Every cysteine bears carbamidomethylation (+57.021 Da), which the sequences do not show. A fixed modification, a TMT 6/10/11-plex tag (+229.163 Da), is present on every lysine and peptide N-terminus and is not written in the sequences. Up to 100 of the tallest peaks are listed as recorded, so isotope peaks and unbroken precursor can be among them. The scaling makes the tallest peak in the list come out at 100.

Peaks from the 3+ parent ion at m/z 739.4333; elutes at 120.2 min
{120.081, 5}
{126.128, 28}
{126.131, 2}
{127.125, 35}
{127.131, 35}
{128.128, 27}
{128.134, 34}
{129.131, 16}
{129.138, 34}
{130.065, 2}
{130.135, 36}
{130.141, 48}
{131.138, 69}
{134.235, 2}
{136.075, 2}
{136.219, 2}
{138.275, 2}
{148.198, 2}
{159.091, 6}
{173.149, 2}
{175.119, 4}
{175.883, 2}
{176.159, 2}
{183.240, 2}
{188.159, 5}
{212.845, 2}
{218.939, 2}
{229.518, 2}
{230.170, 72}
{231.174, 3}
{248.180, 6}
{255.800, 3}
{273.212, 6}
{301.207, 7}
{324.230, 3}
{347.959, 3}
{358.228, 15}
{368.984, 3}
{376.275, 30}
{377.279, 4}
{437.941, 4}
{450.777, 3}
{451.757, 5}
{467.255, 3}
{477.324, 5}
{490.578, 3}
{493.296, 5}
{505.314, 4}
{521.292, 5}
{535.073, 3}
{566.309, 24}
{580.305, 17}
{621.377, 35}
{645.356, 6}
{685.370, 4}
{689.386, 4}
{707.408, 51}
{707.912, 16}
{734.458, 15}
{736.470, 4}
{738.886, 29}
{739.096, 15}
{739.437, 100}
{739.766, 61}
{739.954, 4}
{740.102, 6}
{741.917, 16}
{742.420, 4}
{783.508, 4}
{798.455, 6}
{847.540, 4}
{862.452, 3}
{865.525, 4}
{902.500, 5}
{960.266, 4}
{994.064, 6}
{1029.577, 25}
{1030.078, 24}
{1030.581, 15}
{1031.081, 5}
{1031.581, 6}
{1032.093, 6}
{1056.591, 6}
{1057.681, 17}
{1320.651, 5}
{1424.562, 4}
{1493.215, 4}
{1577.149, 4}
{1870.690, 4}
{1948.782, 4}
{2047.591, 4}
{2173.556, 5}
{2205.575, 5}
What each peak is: 376.28 [y1+], 477.32 [y2+], 621.38 [y4+], 734.46 [y5+], 847.54 [y6+], 1057.68 [y8+], 301.21 [b1+], 645.36 [b4+], 902.50 [b6+], 451.76 [b6++], 580.31 [b8++], 685.37 [b10++], 741.92 [b11++], 798.46 [b12++], 273.21 [a1+], 324.23 [internal PLL], 230.17 [intact tag], 126.13 [tag reporter], 126.13 [tag reporter], 127.13 [tag reporter], 127.13 [tag reporter], 128.13 [tag reporter], 128.13 [tag reporter], 129.13 [tag reporter], 129.14 [tag reporter], 130.14 [tag reporter], 130.14 [tag reporter], 131.14 [tag reporter], 231.17 [intact tag isotope], 377.28 [y1+ isotope], 742.42 [b11++ isotope]
Candidates:
1) ALCATRQEPLLIGSTK (prob. 0.99)
Mods: only the fixed ones
Precursor error: +0.7 ppm
Bonds covered: 9 of 15
Protein match: Fatty acid synthase (FASN, P49327)
Location: 311-326
Neutral mass: 2215.278 Da
Order taken from the database: L2-A4, T5-R6, Q7-E8, P9-L10, G13-S14

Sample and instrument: Material from Homo sapiens was analysed. Sample details: material: lung tissue; clinical group: never-smoker lung adenocarcinoma without EGFR or ALK alteration; extract: tryptic peptides, high-pH reversed-phase fraction, global proteome; fraction: 12. Proteolysis: trypsin. Measured on Q Exactive (HCD).